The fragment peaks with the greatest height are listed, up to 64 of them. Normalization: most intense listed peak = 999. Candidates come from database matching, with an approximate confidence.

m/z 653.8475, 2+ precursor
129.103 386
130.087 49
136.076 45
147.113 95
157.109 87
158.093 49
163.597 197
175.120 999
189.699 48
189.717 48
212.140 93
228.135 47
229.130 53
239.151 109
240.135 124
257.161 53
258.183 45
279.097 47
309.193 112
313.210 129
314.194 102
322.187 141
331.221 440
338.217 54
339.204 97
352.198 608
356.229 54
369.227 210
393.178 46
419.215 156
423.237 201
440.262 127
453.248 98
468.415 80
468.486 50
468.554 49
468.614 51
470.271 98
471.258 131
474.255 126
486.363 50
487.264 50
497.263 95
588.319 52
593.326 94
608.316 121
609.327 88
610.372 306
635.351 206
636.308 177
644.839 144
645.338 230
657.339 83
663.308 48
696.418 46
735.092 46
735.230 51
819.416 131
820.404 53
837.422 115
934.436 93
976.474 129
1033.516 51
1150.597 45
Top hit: KQVNYEVDRR
Estimated confidence: confident
Also possible: n/a
Chemical formula: C55H91N19O18
Theoretical neutral mass: 1305.6789 Da
Precursor mass error: +1.1 ppm
Explained intensity: 45%
Source protein: Acetyl-CoA carboxylase 1 (ACACA, Q13085)
Location: 1338-1347
Order taken from the database: K1-Q2, Y5-D8
Explained peaks: 175.120 y1, 331.221 y2, 645.338 prec-17^2+, 419.215 y6^2+, 644.839 prec-18^2+, 819.416 y6-18, 313.210 y2-18, 976.474 b8, 240.135 b2-17, 837.422 y6, 239.151 b2-18, 314.194 y2-17, 470.271 b4, 453.248 b4-17, 339.204 b3-17, 934.436 y7-17, 157.109 y1-18, 338.217 b3-18, 356.229 b3, 257.161 b2, 820.404 y6-17, 1033.516 y8-17, 158.093 y1-17, 228.135 internal-QV, 136.076 imm(Y)

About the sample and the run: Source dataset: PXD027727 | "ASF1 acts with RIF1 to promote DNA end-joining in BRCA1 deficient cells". Species of origin: Homo sapiens. Sample details: strain: HEK293T; material: cells; genotype: SFB tag knock-in at endogenous RIF1 N-terminus; treatment: bait: SFB-RIF1; extract: soluble fraction, tandem affinity purification. Digestion was done with trypsin. Mass spectrometer: Q Exactive HF. Fragmentation method: HCD.